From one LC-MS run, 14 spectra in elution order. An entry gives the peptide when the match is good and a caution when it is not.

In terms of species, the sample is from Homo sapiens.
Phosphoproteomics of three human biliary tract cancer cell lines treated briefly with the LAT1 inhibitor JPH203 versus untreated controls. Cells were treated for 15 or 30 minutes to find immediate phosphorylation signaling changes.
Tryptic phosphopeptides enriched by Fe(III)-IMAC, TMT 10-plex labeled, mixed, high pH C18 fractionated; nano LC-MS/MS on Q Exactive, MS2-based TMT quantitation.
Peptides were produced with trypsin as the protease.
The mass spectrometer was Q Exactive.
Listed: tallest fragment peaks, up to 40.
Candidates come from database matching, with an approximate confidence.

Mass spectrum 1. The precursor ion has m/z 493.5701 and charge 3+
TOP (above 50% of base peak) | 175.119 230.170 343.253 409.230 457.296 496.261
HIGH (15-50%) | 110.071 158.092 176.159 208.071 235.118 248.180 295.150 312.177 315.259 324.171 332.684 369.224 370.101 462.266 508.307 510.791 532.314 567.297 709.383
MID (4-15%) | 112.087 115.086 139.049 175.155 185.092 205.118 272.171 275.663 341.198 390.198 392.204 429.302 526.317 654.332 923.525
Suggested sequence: [+229.1629]-LNS[+79.9663]SNSASPHR, 0.70 or [+229.1629]-LNSS[+79.9663]NSASPHR, 0.25
Explained peaks, assuming the first:
175.119 y1+ +R
312.177 y2+ +H
409.230 y3+ +P
205.118 y3++
496.261 y4+ +S
567.297 y5+ +A
654.332 y6+ +S
343.253 b1+ +[+229.1629]-L
457.296 b2+ +N
158.092 y1-NH3+
295.150 y2-NH3+
392.204 y3-NH3+
526.317 b3-H3PO4+
315.259 a1+
429.302 a2+
185.092 int SP
235.118 int PH
110.071 imm H
112.087 imm R-NH3
230.170 tag ion

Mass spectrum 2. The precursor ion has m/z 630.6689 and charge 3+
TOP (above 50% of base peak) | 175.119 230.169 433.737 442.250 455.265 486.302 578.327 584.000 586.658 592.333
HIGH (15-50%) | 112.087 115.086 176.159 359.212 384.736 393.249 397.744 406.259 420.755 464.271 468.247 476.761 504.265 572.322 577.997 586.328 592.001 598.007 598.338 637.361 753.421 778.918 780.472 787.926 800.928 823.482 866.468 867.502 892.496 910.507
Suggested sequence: [+229.1629]-ERRPDS[+79.9663]PTRPTLR, 0.99
Mods: a TMT 6/10/11-plex tag on the N-terminus and phosphorylation on S6 | Calculated monoisotopic mass: 1888.9835 Da | Precursor error: +0.7 ppm | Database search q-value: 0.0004
Explained peaks:
175.119 y1+ +R
486.302 y4+ +PTL
420.755 y7++ +PTR
359.212 b1+ +[+229.1629]-E
384.736 b4++ +RRP
442.250 b5++ +D
823.482 y7-NH3+
455.265 y8-H3PO4++
866.468 b5-NH3+
433.737 b5-NH3++
476.761 b6-H3PO4++
598.007 precursor-H3PO4+++
112.087 imm R-NH3
230.169 tag ion
598.338 precursor-H3PO4+++ 13C

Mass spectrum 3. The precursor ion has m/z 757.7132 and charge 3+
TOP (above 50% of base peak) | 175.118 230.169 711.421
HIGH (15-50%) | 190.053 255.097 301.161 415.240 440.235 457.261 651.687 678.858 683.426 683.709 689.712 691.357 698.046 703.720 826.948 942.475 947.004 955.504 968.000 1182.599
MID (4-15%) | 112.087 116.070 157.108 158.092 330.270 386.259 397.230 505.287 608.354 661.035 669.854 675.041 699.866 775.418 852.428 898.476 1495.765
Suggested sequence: [+42.0106]-M[+15.9949]EVK[+229.1629]PPPGRPQPDS[+79.9663]GRR, 0.90
Mods: acetylation on the N-terminus, oxidation on M1, a TMT 6/10/11-plex tag on K4 and phosphorylation on S14 | Calculated monoisotopic mass: 2270.1194 Da | Precursor error: -0.7 ppm | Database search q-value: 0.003
Explained peaks:
175.118 y1+ +R
651.687 y15+++
190.053 b1+ +[+42.0106]-M[+15.9949]
775.418 b4+ +EVK[+229.1629]
157.108 y1-H2O+
158.092 y1-NH3+
457.261 y4-H3PO4+
699.866 y13-H3PO4++
968.000 y15-H2O++
255.097 b2-CH4SO+
711.421 b4-CH4SO+
505.287 int PPPGR
683.426 int EVK[+229.1629]P
112.087 imm R-NH3
230.169 tag ion

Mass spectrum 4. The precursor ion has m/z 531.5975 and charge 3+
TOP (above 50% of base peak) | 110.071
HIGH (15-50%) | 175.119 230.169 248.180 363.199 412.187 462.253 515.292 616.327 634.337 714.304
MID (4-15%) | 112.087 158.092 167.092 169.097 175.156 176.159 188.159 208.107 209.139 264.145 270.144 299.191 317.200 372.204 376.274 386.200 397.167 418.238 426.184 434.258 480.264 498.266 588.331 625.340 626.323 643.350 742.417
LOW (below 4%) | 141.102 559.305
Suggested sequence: [+229.1629]-S[+79.9663]YPGHVQPATAR, 0.99
Mods: a TMT 6/10/11-plex tag on the N-terminus and phosphorylation on S1 | Calculated monoisotopic mass: 1591.7711 Da | Precursor error: -0.3 ppm | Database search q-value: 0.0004
Explained peaks:
175.119 y1+ +R
418.238 y4+ +ATA
515.292 y5+ +P
643.350 y6+ +Q
742.417 y7+ +V
397.167 b1+ +[+229.1629]-S[+79.9663]
714.304 b4+ +YPG
426.184 b5++ +H
158.092 y1-NH3+
498.266 y5-NH3+
625.340 y6-H2O+
626.323 y6-NH3+
363.199 y7-NH3++
462.253 b2-H3PO4+
559.305 b3-H3PO4+
616.327 b4-H3PO4+
141.102 int PA-CO
169.097 int PA
270.144 int PAT
110.071 imm H
112.087 imm R-NH3
230.169 tag ion

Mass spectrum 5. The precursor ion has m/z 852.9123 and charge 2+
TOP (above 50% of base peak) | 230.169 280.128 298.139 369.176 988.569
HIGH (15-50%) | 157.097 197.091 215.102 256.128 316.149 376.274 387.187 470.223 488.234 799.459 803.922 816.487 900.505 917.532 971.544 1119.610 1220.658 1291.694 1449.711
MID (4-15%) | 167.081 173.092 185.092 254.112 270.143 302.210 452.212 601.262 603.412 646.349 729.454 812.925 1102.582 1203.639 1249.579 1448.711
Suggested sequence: [+42.0106]-ATTATMATSGS[+79.9663]ARK[+229.1629], 0.95
Mods: acetylation on the N-terminus, phosphorylation on S11 and a TMT 6/10/11-plex tag on K14 | Calculated monoisotopic mass: 1703.8116 Da | Precursor error: -0.9 ppm
Explained peaks:
376.274 y1+ +K[+229.1629]
603.412 y3+ +AR
215.102 b2+ +[+42.0106]-AT
316.149 b3+ +T
387.187 b4+ +A
488.234 b5+ +T
729.454 y5-H3PO4+
816.487 y6-H3PO4+
917.532 y7-H3PO4+
988.569 y8-H3PO4+
1119.610 y9-H3PO4+
1220.658 y10-H3PO4+
1291.694 y11-H3PO4+
646.349 y11-H3PO4++
197.091 b2-H2O+
298.139 b3-H2O+
369.176 b4-H2O+
470.223 b5-H2O+
601.262 b6-H2O+
803.922 precursor-H3PO4++
173.092 int TA
230.169 tag ion

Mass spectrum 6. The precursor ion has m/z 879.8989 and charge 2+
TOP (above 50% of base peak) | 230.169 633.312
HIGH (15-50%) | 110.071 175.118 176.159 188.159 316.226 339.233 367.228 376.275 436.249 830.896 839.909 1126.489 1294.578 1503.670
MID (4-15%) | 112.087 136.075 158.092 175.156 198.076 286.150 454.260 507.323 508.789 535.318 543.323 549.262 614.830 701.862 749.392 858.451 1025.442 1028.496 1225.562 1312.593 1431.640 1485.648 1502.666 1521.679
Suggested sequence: [+229.1629]-HS[+79.9663]VTGYGDC[+57.0215]AVGAR, 0.90
Mods: a TMT 6/10/11-plex tag on the N-terminus, phosphorylation on S2 and carbamidomethylation on C9 | Calculated monoisotopic mass: 1757.7759 Da | Precursor error: +4.2 ppm | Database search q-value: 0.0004
Explained peaks:
175.118 y1+ +R
633.312 y6+
1025.442 y10+
1225.562 y12+ +VT
367.228 b1+ +[+229.1629]-H
158.092 y1-NH3+
286.150 y3-NH3+
1294.578 y13-H3PO4+
436.249 b2-H3PO4+
535.318 b3-H3PO4+
1028.496 b8-H3PO4+
339.233 a1+
830.896 precursor-H3PO4++
110.071 imm H
112.087 imm R-NH3
136.075 imm Y
230.169 tag ion

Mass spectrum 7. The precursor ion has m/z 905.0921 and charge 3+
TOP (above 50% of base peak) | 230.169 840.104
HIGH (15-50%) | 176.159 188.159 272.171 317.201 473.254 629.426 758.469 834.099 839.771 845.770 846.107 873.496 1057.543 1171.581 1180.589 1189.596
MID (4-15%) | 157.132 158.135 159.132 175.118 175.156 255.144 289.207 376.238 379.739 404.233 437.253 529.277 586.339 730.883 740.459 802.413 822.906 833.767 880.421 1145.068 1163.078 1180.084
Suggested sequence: [+229.1629]-SSS[+79.9663]ISEEK[+229.1629]GDS[+79.9663]DDEK[+229.1629]PR, 0.75 or [+229.1629]-SSSIS[+79.9663]EEK[+229.1629]GDS[+79.9663]DDEK[+229.1629]PR, 0.20
Explained peaks, assuming the first:
175.118 y1+ +R
272.171 y2+ +P
629.426 y3+ +K[+229.1629]
758.469 y4+ +E
379.739 y4++
873.496 y5+ +D
437.253 y5++
317.201 b1+ +[+229.1629]-S
404.233 b2+ +S
255.144 y2-NH3+
740.459 y4-H2O+
1057.543 y7-H3PO4+
529.277 y7-H3PO4++
473.254 b3-H3PO4+
586.339 b4-H3PO4+
802.413 b6-H3PO4+
730.883 b10-H3PO4++
289.207 a1+
376.238 a2+
230.169 tag ion

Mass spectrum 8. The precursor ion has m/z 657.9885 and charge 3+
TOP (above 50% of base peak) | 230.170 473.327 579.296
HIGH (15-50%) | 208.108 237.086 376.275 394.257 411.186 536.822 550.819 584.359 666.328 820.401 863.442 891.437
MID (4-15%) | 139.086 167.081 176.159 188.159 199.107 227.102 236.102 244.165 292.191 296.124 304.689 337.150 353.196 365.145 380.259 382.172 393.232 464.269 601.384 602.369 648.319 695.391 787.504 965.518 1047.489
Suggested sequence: [+229.1629]-YADSPGASS[+79.9663]PEQPK[+229.1629], 0.80 or [+229.1629]-YADSPGAS[+79.9663]SPEQPK[+229.1629], 0.15
Explained peaks, assuming the first:
376.275 y1+ +K[+229.1629]
473.327 y2+ +P
601.384 y3+ +Q
393.232 b1+ +[+229.1629]-Y
464.269 b2+ +A
579.296 b3+ +D
666.328 b4+ +S
820.401 b6+ +PG
891.437 b7+ +A
584.359 y3-NH3+
648.319 b4-H2O+
1047.489 b9-H3PO4+
863.442 a7+
199.107 int PE-CO
227.102 int PE
230.170 tag ion

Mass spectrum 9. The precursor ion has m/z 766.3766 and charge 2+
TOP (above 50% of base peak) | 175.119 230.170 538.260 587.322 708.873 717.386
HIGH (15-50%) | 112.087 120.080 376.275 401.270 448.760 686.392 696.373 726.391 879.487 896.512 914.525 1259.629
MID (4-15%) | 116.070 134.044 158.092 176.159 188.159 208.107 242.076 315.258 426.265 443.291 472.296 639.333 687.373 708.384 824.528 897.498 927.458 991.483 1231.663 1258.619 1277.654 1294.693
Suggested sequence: [+229.1629]-GRLGS[+79.9663]VDSFER, 0.90
Mods: a TMT 6/10/11-plex tag on the N-terminus and phosphorylation on S5 | Calculated monoisotopic mass: 1530.7395 Da | Precursor error: -0.5 ppm | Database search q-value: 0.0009
Explained peaks:
175.119 y1+ +R
538.260 y4+ +SFE
443.291 b2+ +[+229.1629]-GR
158.092 y1-NH3+
991.483 y9-H3PO4+
426.265 b2-NH3+
896.512 b7-H3PO4+
448.760 b7-H3PO4++
717.386 precursor-H3PO4++
112.087 imm R-NH3
120.080 imm F
230.170 tag ion

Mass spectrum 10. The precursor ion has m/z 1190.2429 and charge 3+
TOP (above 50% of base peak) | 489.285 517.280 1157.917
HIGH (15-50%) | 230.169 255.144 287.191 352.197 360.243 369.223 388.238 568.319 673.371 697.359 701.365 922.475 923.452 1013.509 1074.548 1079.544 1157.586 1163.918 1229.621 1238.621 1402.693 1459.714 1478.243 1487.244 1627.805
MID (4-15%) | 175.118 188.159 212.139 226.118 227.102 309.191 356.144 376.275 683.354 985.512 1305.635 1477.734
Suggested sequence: [+229.1629]-GTEPSPGGTPQPSRPVS[+79.9663]PAGPPEGVPEEAQPPR, 0.90 or [+229.1629]-GTEPSPGGTPQPS[+79.9663]RPVSPAGPPEGVPEEAQPPR, 0.10
Mods: a TMT 6/10/11-plex tag on the N-terminus and phosphorylation on S17 | Calculated monoisotopic mass: 3567.7198 Da | Precursor error: -3.6 ppm | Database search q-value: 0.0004
Explained peaks, assuming the first:
175.118 y1+ +R
369.223 y3+ +PP
568.319 y5+ +AQ
697.359 y6+ +E
923.452 y8+ +PE
1079.544 y10+ +GV
1305.635 y12+ +PE
1402.693 y13+ +P
1459.714 y14+ +G
1627.805 y16+ +PA
287.191 b1+ +[+229.1629]-G
388.238 b2+ +T
517.280 b3+ +E
701.365 b5+ +PS
1013.509 b9+
1238.621 b11+ +PQ
255.144 y2-NH3+
352.197 y3-NH3+
1229.621 y24-H3PO4++
1477.734 y30-H3PO4++
683.354 b5-H2O+
922.475 b17-H3PO4++
360.243 a2+
489.285 a3+
673.371 a5+
985.512 a9+
1157.586 precursor-H3PO4+++
226.118 int PQ
227.102 int EP
356.144 int PEE
230.169 tag ion
1157.917 precursor-H3PO4+++ 13C
1478.243 y30-H3PO4++ 13C

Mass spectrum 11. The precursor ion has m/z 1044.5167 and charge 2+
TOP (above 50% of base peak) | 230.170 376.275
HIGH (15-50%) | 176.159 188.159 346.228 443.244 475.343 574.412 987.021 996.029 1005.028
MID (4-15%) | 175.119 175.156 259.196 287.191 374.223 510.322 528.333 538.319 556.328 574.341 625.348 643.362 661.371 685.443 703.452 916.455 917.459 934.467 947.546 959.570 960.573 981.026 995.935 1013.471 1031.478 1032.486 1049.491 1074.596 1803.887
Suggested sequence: [+229.1629]-GSSLSGT[+79.9663]DDGAQEVVK[+229.1629], 0.85 or [+229.1629]-GSSLS[+79.9663]GTDDGAQEVVK[+229.1629], 0.10
Mods: a TMT 6/10/11-plex tag on the N-terminus, phosphorylation on T7 and a TMT 6/10/11-plex tag on K16 | Calculated monoisotopic mass: 2087.0189 Da | Precursor error: -0.0 ppm | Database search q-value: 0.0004
Explained peaks, assuming the first:
376.275 y1+ +K[+229.1629]
475.343 y2+ +V
574.412 y3+ +V
703.452 y4+ +E
959.570 y7+ +GAQ
1074.596 y8+ +D
287.191 b1+ +[+229.1629]-G
374.223 b2+ +S
574.341 b4+ +SL
661.371 b5+ +S
685.443 y4-H2O+
443.244 b3-H2O+
556.328 b4-H2O+
643.362 b5-H2O+
916.455 b8-H3PO4+
1031.478 b9-H3PO4+
259.196 a1+
346.228 a2+
230.170 tag ion
960.573 y7+ 13C
1032.486 b9-H3PO4+ 13C

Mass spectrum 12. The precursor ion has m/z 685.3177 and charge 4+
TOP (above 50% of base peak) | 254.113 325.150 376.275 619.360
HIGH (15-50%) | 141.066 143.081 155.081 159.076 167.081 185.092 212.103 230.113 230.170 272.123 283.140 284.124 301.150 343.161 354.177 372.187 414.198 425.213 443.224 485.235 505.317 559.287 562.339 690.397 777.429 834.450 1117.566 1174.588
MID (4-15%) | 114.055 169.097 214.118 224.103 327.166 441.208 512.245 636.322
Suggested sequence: [+42.0106]-AASAAAASAAAASAASGS[+79.9663]PGPGEGSAGGEK[+229.1629], 0.35 or [+42.0106]-AASAAAAS[+79.9663]AAAASAASGSPGPGEGSAGGEK[+229.1629], 0.30 or [+42.0106]-AASAAAASAAAAS[+79.9663]AASGSPGPGEGSAGGEK[+229.1629], 0.15 or [+42.0106]-AASAAAASAAAASAAS[+79.9663]GSPGPGEGSAGGEK[+229.1629], 0.10
Explained peaks, assuming the first:
376.275 y1+ +K[+229.1629]
505.317 y2+ +E
562.339 y3+ +G
619.360 y4+ +G
690.397 y5+ +A
777.429 y6+ +S
834.450 y7+ +G
1117.566 y10+ +PGE
559.287 y10++
1174.588 y11+ +G
636.322 y12++ +P
114.055 b1+ +[+42.0106]-A
185.092 b2+ +A
272.123 b3+ +S
343.161 b4+ +A
414.198 b5+ +A
485.235 b6+ +A
167.081 b2-H2O+
254.113 b3-H2O+
325.150 b4-H2O+
141.066 int AS-H2O
143.081 int AA
155.081 int PG
159.076 int AS
212.103 int GPG
214.118 int AAA
230.113 int ASA
284.124 int PGE
301.150 int ASAA
230.170 tag ion

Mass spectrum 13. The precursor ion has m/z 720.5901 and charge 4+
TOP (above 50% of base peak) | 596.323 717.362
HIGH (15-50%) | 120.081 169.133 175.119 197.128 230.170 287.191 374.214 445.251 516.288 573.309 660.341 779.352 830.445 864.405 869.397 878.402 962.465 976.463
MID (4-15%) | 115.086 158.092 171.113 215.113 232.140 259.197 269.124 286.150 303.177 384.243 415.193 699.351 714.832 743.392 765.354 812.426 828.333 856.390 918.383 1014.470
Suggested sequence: [+229.1629]-GPPDFS[+79.9663]SDEEREPTPVLGSGAAAAGR, 0.90 or [+229.1629]-GPPDFSS[+79.9663]DEEREPTPVLGSGAAAAGR, 0.10
Mods: a TMT 6/10/11-plex tag on the N-terminus and phosphorylation on S6 | Calculated monoisotopic mass: 2878.3337 Da | Precursor error: -0.8 ppm
Explained peaks, assuming the first:
175.119 y1+ +R
232.140 y2+ +G
303.177 y3+ +A
374.214 y4+ +A
445.251 y5+ +A
516.288 y6+ +A
573.309 y7+ +G
660.341 y8+ +S
717.362 y9+ +G
830.445 y10+ +L
287.191 b1+ +[+229.1629]-G
384.243 b2+ +P
596.323 b4+ +PD
743.392 b5+ +F
158.092 y1-NH3+
215.113 y2-NH3+
286.150 y3-NH3+
699.351 y9-H2O+
1014.470 b8-H3PO4+
714.832 b11-H3PO4++
779.352 b12-H3PO4++
878.402 b14-H3PO4++
918.383 b14-H2O++
976.463 b16-H3PO4++
259.197 a1+
169.133 int PV-CO
171.113 int LG
197.128 int PV
415.193 int EER
120.081 imm F
230.170 tag ion

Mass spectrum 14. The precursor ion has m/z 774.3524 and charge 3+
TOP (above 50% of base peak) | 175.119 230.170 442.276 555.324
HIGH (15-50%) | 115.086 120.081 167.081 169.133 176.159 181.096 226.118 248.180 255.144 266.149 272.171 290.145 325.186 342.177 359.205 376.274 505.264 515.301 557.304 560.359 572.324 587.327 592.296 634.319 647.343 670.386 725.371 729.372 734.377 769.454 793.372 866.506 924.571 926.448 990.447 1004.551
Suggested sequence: [+229.1629]-AGM[+15.9949]SSNQS[+79.9663]ISS[+79.9663]PVLDAVPR, 0.45 or [+229.1629]-AGM[+15.9949]SSNQSIS[+79.9663]S[+79.9663]PVLDAVPR, 0.30 or [+229.1629]-AGM[+15.9949]SSNQS[+79.9663]IS[+79.9663]SPVLDAVPR, 0.10 or [+229.1629]-AGM[+15.9949]SS[+79.9663]NQSISS[+79.9663]PVLDAVPR, 0.05
Explained peaks, assuming the first:
175.119 y1+ +R
272.171 y2+ +P
442.276 y4+ +AV
557.304 y5+ +D
670.386 y6+ +L
769.454 y7+ +V
866.506 y8+ +P
505.264 b3+ +[+229.1629]-AGM[+15.9949]
592.296 b4+ +S
793.372 b6+ +SN
255.144 y2-NH3+
729.372 b6-CH4SO+
990.447 b8-H3PO4+
230.170 tag ion